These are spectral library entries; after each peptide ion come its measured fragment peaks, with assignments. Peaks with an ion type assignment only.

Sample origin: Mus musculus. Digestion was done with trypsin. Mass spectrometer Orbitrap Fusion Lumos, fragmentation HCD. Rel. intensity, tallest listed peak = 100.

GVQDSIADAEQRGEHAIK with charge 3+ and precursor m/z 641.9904
110.0717|14 [Imm-H];
129.1033|100 [a(2)];
147.1134|29 [y(1)];
157.0991|39 [b(2)];
260.1978|10 [y(2)];
285.1558|10 [b(3)];
468.2906|9 [y(4)];
569.8110|15 [y(10)++];
627.3229|16 [y(11)++];
662.8375|41 [y(12)++];
719.3769|21 [y(13)++];
762.8934|40 [y(14)++];
811.3890|15 [y(15)-H2O++];
811.9039|15 [y(15)-NH3++];
820.3992|42 [y(15)++];
884.4438|21 [y(16)++]
Match probability: 99%